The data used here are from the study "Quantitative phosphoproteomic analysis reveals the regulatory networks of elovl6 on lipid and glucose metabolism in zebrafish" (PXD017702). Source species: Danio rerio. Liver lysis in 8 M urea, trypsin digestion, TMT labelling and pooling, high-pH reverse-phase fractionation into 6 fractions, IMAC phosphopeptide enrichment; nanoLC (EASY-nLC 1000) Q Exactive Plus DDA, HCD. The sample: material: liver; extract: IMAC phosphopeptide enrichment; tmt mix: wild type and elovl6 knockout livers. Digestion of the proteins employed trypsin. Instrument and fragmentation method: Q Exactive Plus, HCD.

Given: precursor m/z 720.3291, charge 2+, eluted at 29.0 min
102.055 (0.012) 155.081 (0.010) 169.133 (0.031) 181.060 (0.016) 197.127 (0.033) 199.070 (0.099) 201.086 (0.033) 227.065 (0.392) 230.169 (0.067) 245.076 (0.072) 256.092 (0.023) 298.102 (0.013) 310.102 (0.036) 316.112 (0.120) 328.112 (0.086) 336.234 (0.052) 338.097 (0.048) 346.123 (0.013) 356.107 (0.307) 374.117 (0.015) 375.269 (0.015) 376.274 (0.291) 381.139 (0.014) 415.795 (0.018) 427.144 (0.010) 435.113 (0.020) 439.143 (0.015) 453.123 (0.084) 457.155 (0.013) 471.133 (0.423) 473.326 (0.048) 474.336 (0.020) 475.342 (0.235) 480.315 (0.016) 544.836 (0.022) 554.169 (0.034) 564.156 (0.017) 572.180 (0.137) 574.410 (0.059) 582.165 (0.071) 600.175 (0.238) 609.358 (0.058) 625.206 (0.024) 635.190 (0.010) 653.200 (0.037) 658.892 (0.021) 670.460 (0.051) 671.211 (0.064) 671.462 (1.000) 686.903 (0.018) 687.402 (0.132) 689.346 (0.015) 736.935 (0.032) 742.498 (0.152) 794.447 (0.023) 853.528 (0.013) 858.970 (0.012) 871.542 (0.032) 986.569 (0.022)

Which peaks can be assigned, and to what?
y4 (671.462), b4-H3PO4 (471.133), b2-H3PO4 (227.065), b3-H3PO4 (356.107), y1 (376.274), b5-H3PO4 (600.175), y2 (475.342), y5 (742.498), int. DEA (316.112), int. DE (245.076), intact tag (230.169), b6-H3PO4 (671.211), y3 (574.410), int. PV (197.127), int. EA (201.086), y6 (871.542), int. PV-CO (169.133), y7 (986.569), int. EDE (374.117), int. DEA-H2O (298.102), y6-H2O (853.528), imm. E (102.055)

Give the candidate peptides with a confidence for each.
(+42.01)-S(+79.97)DEDEAPVVK(+229.16) (confidence 99%)

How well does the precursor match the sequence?
The theoretical value, m/z 720.3289, yields a relative error of +0.3 ppm.